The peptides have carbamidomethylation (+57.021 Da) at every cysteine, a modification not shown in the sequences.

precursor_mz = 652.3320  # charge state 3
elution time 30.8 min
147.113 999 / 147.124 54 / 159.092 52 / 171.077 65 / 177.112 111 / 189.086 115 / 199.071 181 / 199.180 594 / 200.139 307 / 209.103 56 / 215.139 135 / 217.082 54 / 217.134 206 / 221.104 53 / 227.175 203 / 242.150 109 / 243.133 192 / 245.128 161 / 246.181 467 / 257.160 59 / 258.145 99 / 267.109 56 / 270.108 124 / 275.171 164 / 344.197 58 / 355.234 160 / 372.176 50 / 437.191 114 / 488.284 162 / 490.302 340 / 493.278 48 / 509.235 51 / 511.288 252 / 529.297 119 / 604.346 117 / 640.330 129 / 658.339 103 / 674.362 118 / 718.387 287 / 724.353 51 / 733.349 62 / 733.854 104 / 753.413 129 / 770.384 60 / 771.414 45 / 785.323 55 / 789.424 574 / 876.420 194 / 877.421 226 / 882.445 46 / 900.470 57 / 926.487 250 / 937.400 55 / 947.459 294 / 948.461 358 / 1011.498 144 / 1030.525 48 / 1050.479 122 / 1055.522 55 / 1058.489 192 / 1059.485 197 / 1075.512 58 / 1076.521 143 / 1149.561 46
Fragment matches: 147.113 y1+ +K, 246.181 y2+ +V, 490.302 y4+ +PF, 604.346 y5+ +N, 718.387 y6+ +N, 789.424 y7+ +A, 926.487 y8+ +H, 1055.522 y9+ +E, 217.082 b2+ +ES, 529.297 b5+ +AKL, 658.339 b6+ +E, 900.470 b8+ +LE, 733.349 b13++, 199.071 b2-H2O+, 270.108 b3-H2O+, 511.288 b5-H2O+, 640.330 b6-H2O+, 753.413 b7-H2O+, 1011.498 b9-H2O+, 189.086 a2+, 200.139 int AK, 209.103 int HA, 215.139 int LE-CO, 217.134 int PF-CO, 243.133 int LE, 245.128 int PF, 267.109 int EH, 344.197 int PFV, 372.176 int ELE, 437.191 int HANN, 509.235 int LEEH, 733.854 b13++ M+1
Interpretation: ESAKLELEEHANNPFVK
Reliability: almost certain, 99%
Formula: C86H135N23O29 | Precursor mass error: -2.8 ppm | Intensity explained: 59% | Backbone bonds with an ion: 11 of 16 | Source protein: Acyl-[acyl-carrier-protein]--UDP-N-acetylglucosamine O-acyltransferase (lpxA, O25927) | Residues: 226-242 | Neutral mass: 1953.974 Da
Further peaks fit a co-eluting peptide: LLQASDWNVQK, charge 2, m/z 651.35; its peaks: 227.175 b2+, 275.171 y2+, 355.234 b3+, 488.284 y4+, 674.362 y5+, 876.420 y7+, 947.459 y8+, 1075.512 y9+

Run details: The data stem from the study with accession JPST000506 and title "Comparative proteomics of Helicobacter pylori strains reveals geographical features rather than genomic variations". Conditions of this sample: organism: Helicobacter pylori. Cleaved with trypsin.